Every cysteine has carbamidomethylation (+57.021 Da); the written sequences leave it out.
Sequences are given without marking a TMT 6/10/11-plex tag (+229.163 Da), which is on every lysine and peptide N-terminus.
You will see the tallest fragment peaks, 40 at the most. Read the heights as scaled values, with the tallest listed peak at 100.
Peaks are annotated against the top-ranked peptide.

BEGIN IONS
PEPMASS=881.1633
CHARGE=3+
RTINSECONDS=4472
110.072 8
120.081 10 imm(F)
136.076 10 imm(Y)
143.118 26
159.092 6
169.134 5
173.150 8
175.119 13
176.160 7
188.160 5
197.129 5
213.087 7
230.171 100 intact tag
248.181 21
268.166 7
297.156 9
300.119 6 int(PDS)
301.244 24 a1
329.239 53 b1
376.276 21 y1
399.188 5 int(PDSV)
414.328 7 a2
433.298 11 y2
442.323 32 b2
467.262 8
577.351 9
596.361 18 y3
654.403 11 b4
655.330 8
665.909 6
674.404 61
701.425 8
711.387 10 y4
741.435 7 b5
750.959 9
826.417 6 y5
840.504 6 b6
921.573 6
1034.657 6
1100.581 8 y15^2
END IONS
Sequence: VLPDSVIQETFKDDYGK [99%]
Formula: C112[13C]12H196N23[15N]3O36 | Mass error: +2.3 ppm | Matched intensity: 58% | Cleavages seen: 10 of 16 | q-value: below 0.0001 | Measured neutral mass: 2640.468 Da | Order not fixed by the main ion series: P3-D4, I7-K12

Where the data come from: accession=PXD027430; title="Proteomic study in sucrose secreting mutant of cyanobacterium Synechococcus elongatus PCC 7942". This one is from Synechococcus elongatus PCC 7942 = FACHB-805. Proteomic analysis of a Synechococcus elongatus PCC 7942 strain engineered for inducible sucrose secretion, to see how sucrose export changes the proteome. Samples were TMT-labelled and pooled, so the single run holds several conditions mixed together. Recorded for this sample: strain: PCC 7942. Protease used: trypsin. Instrument = Q Exactive HF.